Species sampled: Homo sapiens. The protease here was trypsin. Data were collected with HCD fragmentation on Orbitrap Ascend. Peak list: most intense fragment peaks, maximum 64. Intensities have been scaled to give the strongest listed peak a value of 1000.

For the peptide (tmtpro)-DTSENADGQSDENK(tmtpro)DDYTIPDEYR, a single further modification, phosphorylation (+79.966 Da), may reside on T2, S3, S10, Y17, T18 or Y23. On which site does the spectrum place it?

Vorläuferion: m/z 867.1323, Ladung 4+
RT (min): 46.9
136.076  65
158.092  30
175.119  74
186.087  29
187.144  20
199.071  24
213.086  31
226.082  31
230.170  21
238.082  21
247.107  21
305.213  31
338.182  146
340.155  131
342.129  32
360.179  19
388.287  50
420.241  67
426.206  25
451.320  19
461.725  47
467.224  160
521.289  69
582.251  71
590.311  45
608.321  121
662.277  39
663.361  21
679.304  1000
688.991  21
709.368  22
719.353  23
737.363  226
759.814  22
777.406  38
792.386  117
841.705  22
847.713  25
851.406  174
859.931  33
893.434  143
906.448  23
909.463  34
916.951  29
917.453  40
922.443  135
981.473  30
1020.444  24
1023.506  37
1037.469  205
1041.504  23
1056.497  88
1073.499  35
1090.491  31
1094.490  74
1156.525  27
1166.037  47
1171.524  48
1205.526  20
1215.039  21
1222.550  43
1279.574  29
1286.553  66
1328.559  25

Result: site S10, (tmtpro)-DTSENADGQS(ph)DENK(tmtpro)DDYTIPDEYR. There is a fit between b4 at 737.363, b6 at 922.443 and b7 at 1037.469 and S10, and none between b4 at 737.363, b6 at 922.443 and b7 at 1037.469 and S3. For y8 at 1056.497, y9 at 1171.524 and y10 at 1286.553, S10 gives a match and placement on Y17 gives none. The observation of b4 at 737.363, b6 at 922.443 and b7 at 1037.469 is consistent with S10 and inconsistent with T2.

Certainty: very high
Fragment annotation: {"imm(Y)": 136.08, "y1-17": 158.09, "y1": 175.12, "int. NA": 186.09, "int. PD": 213.09, "whole tag": 305.21, "y2": 338.18, "y5^2+": 340.16, "int. PDE": 342.13, "b1": 420.24, "y3": 467.22, "b2": 521.29, "y4": 582.25, "b3-18": 590.31, "b3": 608.32, "y5-17": 662.28, "int. K(tmtpro)DD": 663.36, "y5": 679.30, "a4": 709.37, "b4-18": 719.35, "b4": 737.36, "int. NK(tmtpro)DD": 777.41, "y6": 792.39, "b5": 851.41, "y11^2+": 859.93, "y7": 893.43, "y12^2+": 916.95, "y12^2+ 13C": 917.45, "b6": 922.44, "y13^2+": 981.47, "b7-17": 1020.44, "b7": 1037.47, "b14-98^2+": 1041.50, "y8": 1056.50, "y15-98^2+": 1073.50, "b14^2+": 1090.49, "b8": 1094.49, "b16-98^2+": 1156.53, "y17-98^2+": 1166.04, "y9": 1171.52, "b9": 1222.55, "y10": 1286.55, "b18-18^2+": 1328.56}